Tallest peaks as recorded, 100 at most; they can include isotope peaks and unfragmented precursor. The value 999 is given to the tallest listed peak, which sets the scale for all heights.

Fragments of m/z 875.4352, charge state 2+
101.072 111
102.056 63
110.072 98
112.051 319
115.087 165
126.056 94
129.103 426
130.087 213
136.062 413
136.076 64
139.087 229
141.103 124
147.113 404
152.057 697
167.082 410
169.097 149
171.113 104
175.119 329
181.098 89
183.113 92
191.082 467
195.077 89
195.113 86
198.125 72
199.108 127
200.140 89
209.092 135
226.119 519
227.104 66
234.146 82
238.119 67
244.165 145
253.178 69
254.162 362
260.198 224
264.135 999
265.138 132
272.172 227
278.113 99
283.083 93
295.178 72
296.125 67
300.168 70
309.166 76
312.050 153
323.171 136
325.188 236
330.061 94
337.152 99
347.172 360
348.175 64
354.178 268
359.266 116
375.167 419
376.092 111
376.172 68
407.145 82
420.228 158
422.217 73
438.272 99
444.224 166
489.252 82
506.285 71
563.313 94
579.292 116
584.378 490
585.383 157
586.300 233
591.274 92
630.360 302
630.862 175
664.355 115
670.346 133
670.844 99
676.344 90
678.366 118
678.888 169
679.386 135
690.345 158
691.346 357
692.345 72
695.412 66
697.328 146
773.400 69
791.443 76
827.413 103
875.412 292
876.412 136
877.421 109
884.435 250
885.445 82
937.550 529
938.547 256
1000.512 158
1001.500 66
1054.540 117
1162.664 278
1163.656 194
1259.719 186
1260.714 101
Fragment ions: immonium Q at 101.072 | a1 at 102.056 | y1-H2O at 129.103 | y1-NH3 at 130.087 | y1 at 147.113 | a2 at 199.108 | b2-H2O at 209.092 | b2 at 227.104 | y2 at 260.198 | b3-H3PO4 at 296.125 | int. PPQ at 323.171 | int. PQV at 325.188 | int. QPQ at 354.178 | y3 at 359.266 | b3-H2O at 376.092 | int. PPPQ at 420.228 | int. PQVI at 438.272 | int. PQPQQ at 579.292 | y5 at 584.378 | y5 13C at 585.383 | y11^2+ at 630.360 | y11^2+ 13C at 630.862 | int. PPQPQQ at 676.344 | y12^2+ at 678.888 | y12^2+ 13C at 679.386 | y6-NH3 at 695.412 | y8 at 937.550 | y8 13C at 938.547 | y10 at 1162.664 | y11 at 1259.719 | y11 13C at 1260.714
Best candidate: EPS[Phospho]PPPQPQQPQVIK [99%]
Chemical formula: C75H121N20O26P
Precursor error: +3.4 ppm
Bonds covered: 9 of 14
Taxon: Neurospora crassa

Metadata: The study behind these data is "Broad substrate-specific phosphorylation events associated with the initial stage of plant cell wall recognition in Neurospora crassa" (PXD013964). Species: Neurospora crassa. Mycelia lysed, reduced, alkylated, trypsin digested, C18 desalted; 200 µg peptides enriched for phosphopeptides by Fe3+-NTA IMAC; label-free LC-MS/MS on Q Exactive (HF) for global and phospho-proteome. Sample details: strain: FGSC 2489; genotype: wild type; medium: Vogel's salts, pre-grown on 2% sucrose; treatment: D-xylose; dose: 2 mM; time: 2 minute; extract: IMAC phosphopeptide enrichment. Proteolysis: trypsin.